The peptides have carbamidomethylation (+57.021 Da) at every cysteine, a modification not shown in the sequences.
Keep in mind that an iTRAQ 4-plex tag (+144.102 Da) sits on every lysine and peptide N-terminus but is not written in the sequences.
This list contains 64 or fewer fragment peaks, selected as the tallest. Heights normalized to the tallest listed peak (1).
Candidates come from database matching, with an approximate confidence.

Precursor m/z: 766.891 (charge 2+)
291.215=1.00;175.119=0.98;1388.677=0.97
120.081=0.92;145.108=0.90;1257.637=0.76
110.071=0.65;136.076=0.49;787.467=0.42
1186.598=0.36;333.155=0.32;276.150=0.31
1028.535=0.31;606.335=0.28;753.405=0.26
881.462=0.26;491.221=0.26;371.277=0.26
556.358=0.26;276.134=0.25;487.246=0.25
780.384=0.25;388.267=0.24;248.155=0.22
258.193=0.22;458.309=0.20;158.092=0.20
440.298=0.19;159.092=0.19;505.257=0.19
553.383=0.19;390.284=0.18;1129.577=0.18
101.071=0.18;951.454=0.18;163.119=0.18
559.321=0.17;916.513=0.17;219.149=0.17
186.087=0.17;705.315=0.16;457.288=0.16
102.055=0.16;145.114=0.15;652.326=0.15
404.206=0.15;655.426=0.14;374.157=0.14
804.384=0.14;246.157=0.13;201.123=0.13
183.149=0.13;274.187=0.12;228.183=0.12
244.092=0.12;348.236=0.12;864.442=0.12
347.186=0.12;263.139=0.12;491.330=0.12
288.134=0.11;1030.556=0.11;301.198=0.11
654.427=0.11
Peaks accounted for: {"101.071": "immonium Q", "120.081": "immonium F", "145.108": "cleaved tag", "158.092": "y1-NH3", "175.119": "y1", "248.155": "a1", "274.187": "y2", "276.150": "b1", "333.155": "int. QFG", "347.186": "b2", "404.206": "b3", "487.246": "b4-H2O", "505.257": "b4", "606.335": "y5", "652.326": "b5", "753.405": "y6", "780.384": "b6", "864.442": "y7-NH3", "881.462": "y7", "1028.535": "y8", "1129.577": "y9", "1186.598": "y10", "1257.637": "y11"}
Potential peptides:
  MAGTFQFGQFVR, probability 0.99
Modified residues: only the fixed ones
Calculated mass: 1531.7728 Da
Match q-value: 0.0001
Organism: Mus musculus
Precursor neutral mass: 1531.767 Da

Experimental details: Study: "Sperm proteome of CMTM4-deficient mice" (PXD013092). The specimen is from Mus musculus. Pooled sperm proteins reduced with DTT, alkylated with iodoacetamide, trypsin digested overnight, iTRAQ labelled; analysed on a Q Exactive. Proteins were cut into peptides with trypsin. What were the spectra measured on? Q Exactive.